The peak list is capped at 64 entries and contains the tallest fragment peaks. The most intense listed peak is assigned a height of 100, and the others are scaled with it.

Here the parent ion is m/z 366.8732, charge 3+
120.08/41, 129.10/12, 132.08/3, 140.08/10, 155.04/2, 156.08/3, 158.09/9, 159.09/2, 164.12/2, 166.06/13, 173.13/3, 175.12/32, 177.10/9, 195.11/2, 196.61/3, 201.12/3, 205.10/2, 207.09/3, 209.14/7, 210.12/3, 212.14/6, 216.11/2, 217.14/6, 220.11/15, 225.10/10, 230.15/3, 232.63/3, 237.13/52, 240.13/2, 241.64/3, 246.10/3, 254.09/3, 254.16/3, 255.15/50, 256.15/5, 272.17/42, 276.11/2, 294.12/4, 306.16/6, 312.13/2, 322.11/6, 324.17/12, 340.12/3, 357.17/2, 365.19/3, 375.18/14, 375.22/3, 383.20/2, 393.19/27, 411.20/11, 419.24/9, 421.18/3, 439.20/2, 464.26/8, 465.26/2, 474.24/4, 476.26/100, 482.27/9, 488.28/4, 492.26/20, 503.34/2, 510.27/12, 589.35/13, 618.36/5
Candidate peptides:
1. VHSSVLGFPR | 0.99
Modifications: none
Formula: C50H79N15O13
Calculated monoisotopic mass: 1097.5982 Da
Intensity explained: 74%
Bond coverage: 8 of 9
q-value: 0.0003
Measured neutral mass: 1097.598 Da
Order not shown by the fragments: V1-H2
Explained peaks: 175.12 is y1; 272.17 is y2; 419.24 is y3; 210.12 is y3^2; 476.26 is y4; 589.35 is y5; 237.13 is b2; 324.17 is b3; 411.20 is b4; 510.27 is b5; 158.09 is y1-17; 254.16 is y2-18; 255.15 is y2-17; 306.16 is b3-18; 393.19 is b4-18; 492.26 is b5-18; 209.14 is a2; 383.20 is a4; 482.27 is a5; 177.10 is int. GF-28; 205.10 is int. GF; 207.09 is int. HS-18; 225.10 is int. HS; 294.12 is int. HSS-18; 312.13 is int. HSS; 120.08 is imm. F

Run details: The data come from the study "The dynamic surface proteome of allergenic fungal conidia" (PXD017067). Sample conditions: organism: Alternaria alternata; material: resting conidia. The protease used was trypsin. Run on Q Exactive.